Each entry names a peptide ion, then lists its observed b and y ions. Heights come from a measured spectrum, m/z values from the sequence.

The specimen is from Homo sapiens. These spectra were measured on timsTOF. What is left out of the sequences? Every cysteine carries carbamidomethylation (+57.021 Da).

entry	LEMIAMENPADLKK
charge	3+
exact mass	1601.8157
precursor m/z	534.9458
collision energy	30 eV
#m/e  Rel. Int.  ion
275.208  30  y2
336.208  55  y6^2+
374.174  43  b3
388.292  65  y3
487.258  33  b4
503.319  25  y4
523.271  54  y9^2+
558.296  40  b5
558.790  87  y10^2+
574.356  55  y5
671.409  100  y6
680.852  33  y12^2+
785.452  47  y7
818.379  38  b7
914.494  31  y8
1116.572  40  y10
//

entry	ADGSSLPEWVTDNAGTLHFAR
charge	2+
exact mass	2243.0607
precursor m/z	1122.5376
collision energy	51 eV
#m/e  Rel. Int.  ion
331.125  11  b4
393.224  85  y3
418.157  100  b5
530.283  31  y4
531.241  64  b6
643.367  58  y5
757.336  44  b8
801.437  63  y7
986.517  66  y9
1042.484  39  b10
1101.544  81  y10
1202.591  66  y11
1301.660  56  y12
//

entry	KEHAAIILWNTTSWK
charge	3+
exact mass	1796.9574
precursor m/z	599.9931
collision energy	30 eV
#m/e  Rel. Int.  ion
269.143  31  b5^2+
325.685  58  b6^2+
333.192  21  y2
382.227  61  b7^2+
395.204  48  b3
420.224  43  y3
438.769  58  b8^2+
521.272  100  y4
537.278  38  b5
622.320  30  y5
639.354  74  b11^2+
650.362  46  b6
736.362  50  y6
763.446  43  b7
876.530  44  b8
922.442  32  y7
1035.526  51  y8
1062.609  12  b9
1148.610  15  y9
//

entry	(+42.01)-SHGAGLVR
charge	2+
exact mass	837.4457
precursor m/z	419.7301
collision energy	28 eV
#m/e  Rel. Int.  ion
267.109  16  b2
395.167  14  b4
444.293  16  y4
452.189  21  b5
515.330  49  y5
565.273  17  b6
572.352  100  y6
709.410  16  y7
//

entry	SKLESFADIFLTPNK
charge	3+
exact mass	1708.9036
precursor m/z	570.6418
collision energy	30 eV
#m/e  Rel. Int.  ion
358.208  45  y3
360.208  84  y6^2+
545.293  68  b5
572.340  79  y5
692.361  91  b6
719.409  61  y6
878.425  100  b8
991.509  81  b9
//

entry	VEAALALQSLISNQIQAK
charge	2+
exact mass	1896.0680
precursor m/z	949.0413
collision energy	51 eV
#m/e  Rel. Int.  ion
300.155  66  b3
346.208  32  y3
371.193  66  b4
459.293  45  y4
484.277  17  b5
555.314  62  b6
587.351  45  y5
668.398  42  b7
701.394  36  y6
788.426  100  y7
796.456  41  b8
883.488  39  b9
901.510  37  y8
996.572  40  b10
1014.594  32  y9
1101.626  15  y10
1342.769  29  y12
1597.927  40  y15
//